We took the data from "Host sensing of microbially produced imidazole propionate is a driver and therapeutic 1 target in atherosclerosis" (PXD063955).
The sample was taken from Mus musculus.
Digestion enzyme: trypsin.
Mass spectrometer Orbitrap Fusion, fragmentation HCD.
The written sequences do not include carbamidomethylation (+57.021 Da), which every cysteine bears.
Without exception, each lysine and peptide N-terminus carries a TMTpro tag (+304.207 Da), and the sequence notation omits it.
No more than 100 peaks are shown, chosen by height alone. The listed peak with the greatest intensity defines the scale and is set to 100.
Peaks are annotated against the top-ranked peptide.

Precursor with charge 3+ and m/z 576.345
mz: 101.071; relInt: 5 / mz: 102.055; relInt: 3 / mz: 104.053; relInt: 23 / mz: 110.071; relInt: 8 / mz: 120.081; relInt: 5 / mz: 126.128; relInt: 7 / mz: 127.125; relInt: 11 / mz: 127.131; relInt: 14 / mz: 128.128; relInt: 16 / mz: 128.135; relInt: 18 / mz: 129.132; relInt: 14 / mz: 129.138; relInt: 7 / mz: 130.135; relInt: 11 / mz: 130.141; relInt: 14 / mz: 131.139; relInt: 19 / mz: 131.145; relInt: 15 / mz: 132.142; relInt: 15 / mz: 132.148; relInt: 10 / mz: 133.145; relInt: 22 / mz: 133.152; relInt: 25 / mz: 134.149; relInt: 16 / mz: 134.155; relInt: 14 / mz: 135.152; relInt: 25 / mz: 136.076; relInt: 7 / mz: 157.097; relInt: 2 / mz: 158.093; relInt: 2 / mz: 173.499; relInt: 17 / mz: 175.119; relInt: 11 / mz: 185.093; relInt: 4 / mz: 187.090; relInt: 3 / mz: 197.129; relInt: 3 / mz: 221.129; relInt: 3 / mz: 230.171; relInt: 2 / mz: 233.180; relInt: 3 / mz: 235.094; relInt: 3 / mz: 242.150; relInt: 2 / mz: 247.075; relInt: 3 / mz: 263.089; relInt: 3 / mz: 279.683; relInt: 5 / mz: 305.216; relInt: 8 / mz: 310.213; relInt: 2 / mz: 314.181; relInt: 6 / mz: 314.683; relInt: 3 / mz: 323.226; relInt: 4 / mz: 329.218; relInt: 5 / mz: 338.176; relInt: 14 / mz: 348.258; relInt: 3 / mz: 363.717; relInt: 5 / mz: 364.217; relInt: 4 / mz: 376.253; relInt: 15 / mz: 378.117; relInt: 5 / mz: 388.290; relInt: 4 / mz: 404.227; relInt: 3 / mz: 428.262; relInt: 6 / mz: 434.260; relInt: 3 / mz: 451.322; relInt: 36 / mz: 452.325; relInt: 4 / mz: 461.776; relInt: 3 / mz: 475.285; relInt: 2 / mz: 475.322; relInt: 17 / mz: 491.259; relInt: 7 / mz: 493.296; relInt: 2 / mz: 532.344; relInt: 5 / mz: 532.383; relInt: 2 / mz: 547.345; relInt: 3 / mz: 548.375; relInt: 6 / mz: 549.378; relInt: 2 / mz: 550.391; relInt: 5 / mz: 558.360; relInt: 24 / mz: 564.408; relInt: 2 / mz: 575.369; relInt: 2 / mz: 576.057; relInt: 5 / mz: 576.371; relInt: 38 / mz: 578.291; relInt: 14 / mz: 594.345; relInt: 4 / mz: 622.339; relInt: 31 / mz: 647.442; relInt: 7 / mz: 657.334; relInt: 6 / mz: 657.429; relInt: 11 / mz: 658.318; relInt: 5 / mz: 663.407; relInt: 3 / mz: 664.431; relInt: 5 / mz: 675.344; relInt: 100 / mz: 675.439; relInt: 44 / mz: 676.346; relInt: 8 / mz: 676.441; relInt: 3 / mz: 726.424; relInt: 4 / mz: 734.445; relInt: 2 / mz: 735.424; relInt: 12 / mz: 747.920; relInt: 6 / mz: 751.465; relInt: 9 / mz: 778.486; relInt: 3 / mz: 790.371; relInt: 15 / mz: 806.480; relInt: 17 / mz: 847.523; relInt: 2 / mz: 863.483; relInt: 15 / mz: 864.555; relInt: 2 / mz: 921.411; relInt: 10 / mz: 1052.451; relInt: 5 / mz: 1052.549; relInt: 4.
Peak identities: 451.322 -> y_1 +K, 550.391 -> y_2 +V, 664.431 -> y_3 +N, 751.465 -> y_4 +S, 864.555 -> y_5 +I, 493.296 -> b_2 +ST, 622.339 -> b_3 +E, 735.424 -> b_4 +L, 863.483 -> b_5 +Q, 532.383 -> y_2-H2O, 734.445 -> y_4-NH3, 847.523 -> y_5-NH3, 475.285 -> b_2-H2O, 594.345 -> a_3, 101.071 -> immonium Q, 102.055 -> immonium E, 305.216 -> whole tag, 126.128 -> tag reporter, 127.125 -> tag reporter, 127.131 -> tag reporter, 128.128 -> tag reporter, 128.135 -> tag reporter, 129.132 -> tag reporter, 129.138 -> tag reporter, 130.135 -> tag reporter, 130.141 -> tag reporter, 131.139 -> tag reporter, 131.145 -> tag reporter, 132.142 -> tag reporter, 132.148 -> tag reporter, 133.145 -> tag reporter, 133.152 -> tag reporter, 134.149 -> tag reporter, 134.155 -> tag reporter, 135.152 -> tag reporter, 452.325 -> y_1 M+1
Proposed peptides:
1) STELQISNVK (prob. 99%)
Modified residues: only the fixed ones
Chemical formula: C63[13C]14H133N15[15N]4O24
Intensity explained: 43%
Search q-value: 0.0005
Organism: Mus musculus
Order not fixed by the main ion series: S1-T2
Probable co-eluting peptide: AVTVMMDPSSTQR [z=3] - 175.119 -> y_1, 404.227 -> y_3, 475.322 -> b_2, 491.259 -> y_4, 576.371 -> b_3, 578.291 -> y_5, 675.344 -> y_6, 675.439 -> b_4, 790.371 -> y_7, 806.480 -> b_5, 921.411 -> y_8, 1052.451 -> y_9, 1052.549 -> b_7